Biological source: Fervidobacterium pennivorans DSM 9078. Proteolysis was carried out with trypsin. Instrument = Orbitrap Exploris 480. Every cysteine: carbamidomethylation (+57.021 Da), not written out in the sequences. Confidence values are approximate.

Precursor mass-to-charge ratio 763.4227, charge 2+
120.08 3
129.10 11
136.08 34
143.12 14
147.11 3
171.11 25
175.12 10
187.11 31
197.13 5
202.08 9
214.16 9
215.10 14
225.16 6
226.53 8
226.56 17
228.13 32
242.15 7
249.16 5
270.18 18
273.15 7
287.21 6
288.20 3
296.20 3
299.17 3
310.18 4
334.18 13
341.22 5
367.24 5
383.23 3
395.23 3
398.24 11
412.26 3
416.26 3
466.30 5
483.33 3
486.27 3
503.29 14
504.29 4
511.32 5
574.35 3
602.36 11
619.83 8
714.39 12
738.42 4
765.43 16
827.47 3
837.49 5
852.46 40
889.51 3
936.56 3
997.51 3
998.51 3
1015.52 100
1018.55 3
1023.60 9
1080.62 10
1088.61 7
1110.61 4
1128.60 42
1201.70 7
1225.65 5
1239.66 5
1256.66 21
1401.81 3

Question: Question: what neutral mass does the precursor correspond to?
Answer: Applying (m/z − 1.00728) × 2 yields 1524.831 Da.

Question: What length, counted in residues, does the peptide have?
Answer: 13 amino acid residues.

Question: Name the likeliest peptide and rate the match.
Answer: GLVQIYSYVSQLR
Est. probability: 0.99

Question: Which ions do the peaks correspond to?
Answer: immonium Y at 136.08 | a2 at 143.12 | b2 at 171.11 | y1 at 175.12 | int(VS) at 187.11 | int(QI-CO) at 214.16 | int(VQ) at 228.13 | int(QI) at 242.15 | b3 at 270.18 | y2 at 288.20 | int(LVQ) at 341.22 | b4 at 398.24 | y3 at 416.26 | a5 at 483.33 | y4-NH3 at 486.27 | y4 at 503.29 | b5 at 511.32 | y5 at 602.36 | y10-H2O^2 at 619.83 | y6 at 765.43 | y7 at 852.46 | y8-H2O at 997.51 | y8-H2O isotope at 998.51 | y8 at 1015.52 | y9 at 1128.60 | y10 at 1256.66
Further peaks fit a co-eluting peptide: GIYIGPVLPAWVNK [z=2] - y1 at 147.11 | b3 at 334.18 | y6 at 714.39 | y7 at 827.47 | y9 at 1023.60 | y10 at 1080.62